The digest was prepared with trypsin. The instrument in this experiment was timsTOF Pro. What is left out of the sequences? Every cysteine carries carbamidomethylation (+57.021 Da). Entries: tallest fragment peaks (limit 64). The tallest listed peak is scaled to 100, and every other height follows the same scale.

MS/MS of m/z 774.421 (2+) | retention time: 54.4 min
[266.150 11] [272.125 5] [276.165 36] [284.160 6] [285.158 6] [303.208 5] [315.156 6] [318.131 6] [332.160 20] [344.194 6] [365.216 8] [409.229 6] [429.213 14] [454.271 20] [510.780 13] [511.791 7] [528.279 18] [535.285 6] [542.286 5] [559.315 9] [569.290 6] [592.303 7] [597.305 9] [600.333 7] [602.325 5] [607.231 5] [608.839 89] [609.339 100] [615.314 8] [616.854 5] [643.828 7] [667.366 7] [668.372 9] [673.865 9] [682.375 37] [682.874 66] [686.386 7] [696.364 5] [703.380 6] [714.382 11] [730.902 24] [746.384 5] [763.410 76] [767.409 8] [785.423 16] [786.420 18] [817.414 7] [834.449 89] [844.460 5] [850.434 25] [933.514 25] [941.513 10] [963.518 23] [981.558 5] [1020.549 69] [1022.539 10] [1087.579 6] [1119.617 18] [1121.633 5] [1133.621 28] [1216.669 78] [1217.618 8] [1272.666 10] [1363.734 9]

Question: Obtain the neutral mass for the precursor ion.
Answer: 1546.827 Da, calculated as (m/z − 1.00728) × 2.

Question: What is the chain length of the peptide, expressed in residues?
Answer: Residue count: 14.

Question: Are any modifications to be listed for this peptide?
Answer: None to report.

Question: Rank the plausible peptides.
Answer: SPFPVSVAPFKDTR (99%)

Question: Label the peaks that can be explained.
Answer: y2+ (276.165), y6+ (763.410), y7+ (834.449), y8+ (933.514), y9+ (1020.549), y9++ (510.780), y10+ (1119.617), y11+ (1216.669), y11++ (608.839), y12+ (1363.734), y12++ (682.375), y13++ (730.902), b3+ (332.160), b4+ (429.213), b5+ (528.279), b6+ (615.314), b7+ (714.382), b8+ (785.423), b12+ (1272.666), y6-NH3+ (746.384), y7-NH3+ (817.414), y11-NH3++ (600.333), y12-NH3++ (673.865), b6-H2O+ (597.305), b7-H2O+ (696.364), b8-H2O+ (767.409), a7+ (686.386), PVS-H2O internal (266.150), PVS internal (284.160), y11++ M+1 (609.339)

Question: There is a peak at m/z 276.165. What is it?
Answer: The peak at m/z 276.165 comes from y2+, that is, the last 2 residues (TR), charge 1+.